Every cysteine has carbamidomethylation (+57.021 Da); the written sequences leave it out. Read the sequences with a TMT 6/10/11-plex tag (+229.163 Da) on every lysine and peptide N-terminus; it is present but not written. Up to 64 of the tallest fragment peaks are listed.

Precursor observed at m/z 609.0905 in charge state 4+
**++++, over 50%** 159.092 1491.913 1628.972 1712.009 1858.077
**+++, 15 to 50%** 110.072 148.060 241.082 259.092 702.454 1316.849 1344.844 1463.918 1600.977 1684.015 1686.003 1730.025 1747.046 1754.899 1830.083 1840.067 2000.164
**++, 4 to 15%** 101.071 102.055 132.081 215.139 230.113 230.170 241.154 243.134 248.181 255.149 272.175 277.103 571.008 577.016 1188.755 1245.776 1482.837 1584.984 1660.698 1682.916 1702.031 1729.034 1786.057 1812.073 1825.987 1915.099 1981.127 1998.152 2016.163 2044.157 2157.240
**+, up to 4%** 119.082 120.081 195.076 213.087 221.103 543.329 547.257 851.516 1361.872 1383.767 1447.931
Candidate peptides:
- KDKEGVFHTQWIEE: very strong
Monoisotopic mass: 2432.3308 Da
Precursor error: +0.8 ppm
Protein match: 6-phosphogluconate dehydrogenase, decarboxylating (gnd, Q931R3)
Location: 455-468
Organism: Staphylococcus aureus
Neutral mass: 2432.333 Da
Residues whose order the peaks leave open: K1-D2, K3-E4
Explained peaks: y1 at 148.06; y2 at 277.10; b2 at 702.45; b4 at 1188.76; b5 at 1245.78; b6 at 1344.84; b7 at 1491.91; b8 at 1628.97; b9 at 1730.03; b10 at 1858.08; b11 at 2044.16; b12 at 2157.24; y2-18 at 259.09; b9-18 at 1712.01; b10-18 at 1840.07; a6 at 1316.85; a7 at 1463.92; a8 at 1600.98; a9 at 1702.03; a10 at 1830.08; a11 at 2016.16; internal IE-28 at 215.14; internal TQ at 230.11; internal IE at 243.13; imm. Q at 101.07; imm. E at 102.06; imm. H at 110.07; imm. F at 120.08; imm. W at 159.09; whole tag at 230.17

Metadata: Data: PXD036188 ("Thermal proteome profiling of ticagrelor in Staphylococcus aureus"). Biological source: Staphylococcus aureus. The sample: tmt mix: ticagrelor doses and temperatures (2D thermal proteome profiling). For digestion, trypsin was used. Measurements were performed with Q Exactive as the instrument.